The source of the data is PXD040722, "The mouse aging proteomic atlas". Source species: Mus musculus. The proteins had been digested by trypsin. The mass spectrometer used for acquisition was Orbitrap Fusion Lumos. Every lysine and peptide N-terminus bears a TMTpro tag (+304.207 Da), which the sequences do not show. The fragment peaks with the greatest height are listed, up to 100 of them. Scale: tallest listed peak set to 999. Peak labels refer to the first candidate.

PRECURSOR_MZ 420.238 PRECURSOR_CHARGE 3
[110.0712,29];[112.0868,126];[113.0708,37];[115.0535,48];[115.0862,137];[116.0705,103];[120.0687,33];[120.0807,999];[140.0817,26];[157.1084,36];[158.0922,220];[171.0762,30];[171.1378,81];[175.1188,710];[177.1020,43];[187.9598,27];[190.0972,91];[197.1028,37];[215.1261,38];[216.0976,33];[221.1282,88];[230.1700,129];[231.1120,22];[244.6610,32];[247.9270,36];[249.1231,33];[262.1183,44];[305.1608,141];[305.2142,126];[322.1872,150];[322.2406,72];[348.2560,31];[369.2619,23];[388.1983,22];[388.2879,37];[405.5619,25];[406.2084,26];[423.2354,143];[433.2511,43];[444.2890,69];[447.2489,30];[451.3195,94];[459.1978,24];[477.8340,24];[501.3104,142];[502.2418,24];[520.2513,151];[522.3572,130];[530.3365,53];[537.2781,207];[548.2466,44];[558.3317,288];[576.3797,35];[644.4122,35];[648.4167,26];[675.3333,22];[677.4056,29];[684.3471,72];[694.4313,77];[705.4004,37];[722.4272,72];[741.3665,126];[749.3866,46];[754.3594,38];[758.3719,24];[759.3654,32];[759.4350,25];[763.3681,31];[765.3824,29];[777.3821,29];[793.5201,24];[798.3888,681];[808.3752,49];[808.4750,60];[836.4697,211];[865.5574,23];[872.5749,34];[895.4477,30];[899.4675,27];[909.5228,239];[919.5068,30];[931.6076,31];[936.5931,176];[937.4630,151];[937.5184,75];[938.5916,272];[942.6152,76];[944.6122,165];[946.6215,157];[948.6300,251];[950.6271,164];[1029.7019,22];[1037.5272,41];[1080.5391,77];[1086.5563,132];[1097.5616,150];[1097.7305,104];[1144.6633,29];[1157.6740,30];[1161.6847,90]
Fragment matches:
112.0868,Imm-R-NH3
120.0807,Imm-F
157.1084,y1-H2O
158.0922,y1-NH3
175.1188,y1
216.0976,internal NT
221.1282,internal TF-CO
231.1120,internal TF-H2O
249.1231,internal TF
262.1183,internal FN
305.1608,y2-NH3
305.2142,whole tag
322.1872,y2
406.2084,y3-NH3
423.2354,y3
501.3104,b2-NH3
520.2513,y4-NH3
537.2781,y4
558.3317,b3-NH3
684.3471,y5
694.4313,a4
705.4004,b4-NH3
722.4272,b4
741.3665,y6
798.3888,y7
808.4750,a5
836.4697,b5
909.5228,a6
919.5068,b6-H2O
937.5184,b6
What it could be:
* RGGFNTFR (99%)
Mods: only the fixed ones
Molecular formula: C50[13C]7H88N16[15N]2O14
Theoretical neutral mass: 1257.6903 Da
Explained intensity: 55%
Protein match: Probable ATP-dependent RNA helicase DDX5 (Ddx5, Q61656)
Position in protein: 502-509
Organism: Mus musculus
Neutral mass: 1257.692 Da
Stretches of unproven order: none